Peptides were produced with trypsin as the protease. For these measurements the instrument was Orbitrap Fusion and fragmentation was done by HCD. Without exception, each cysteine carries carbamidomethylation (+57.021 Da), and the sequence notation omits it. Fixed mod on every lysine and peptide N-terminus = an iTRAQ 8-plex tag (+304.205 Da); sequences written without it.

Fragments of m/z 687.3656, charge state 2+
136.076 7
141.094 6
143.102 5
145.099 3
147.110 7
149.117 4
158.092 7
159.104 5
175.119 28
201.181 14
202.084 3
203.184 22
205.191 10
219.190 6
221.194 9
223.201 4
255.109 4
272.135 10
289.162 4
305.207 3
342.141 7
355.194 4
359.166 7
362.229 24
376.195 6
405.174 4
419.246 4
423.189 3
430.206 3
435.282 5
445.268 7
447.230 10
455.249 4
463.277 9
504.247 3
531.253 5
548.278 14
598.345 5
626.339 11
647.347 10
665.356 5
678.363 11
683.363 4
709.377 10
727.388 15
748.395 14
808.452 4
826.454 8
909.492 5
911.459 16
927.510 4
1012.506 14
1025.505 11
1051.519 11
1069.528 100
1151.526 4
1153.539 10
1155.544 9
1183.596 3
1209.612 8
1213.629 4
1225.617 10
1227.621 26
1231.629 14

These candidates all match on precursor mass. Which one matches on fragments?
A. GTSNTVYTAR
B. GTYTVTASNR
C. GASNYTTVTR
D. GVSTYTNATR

B fits best.

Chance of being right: 0.99
Interpreted peaks: 175.119 is y1, 289.162 is y2, 376.195 is y3, 447.230 is y4, 548.278 is y5, 647.347 is y6, 748.395 is y7, 911.459 is y8, 1012.506 is y9, 362.229 is b1, 463.277 is b2, 626.339 is b3, 727.388 is b4, 826.454 is b5, 927.510 is b6, 158.092 is y1-NH3, 272.135 is y2-NH3, 359.166 is y3-NH3, 430.206 is y4-NH3, 531.253 is y5-NH3, 445.268 is b2-H2O, 709.377 is b4-H2O, 808.452 is b5-H2O, 909.492 is b6-H2O, 435.282 is a2, 598.345 is a3, 678.363 is parent-H2O^2, 202.084 is int(SN), 136.076 is immonium Y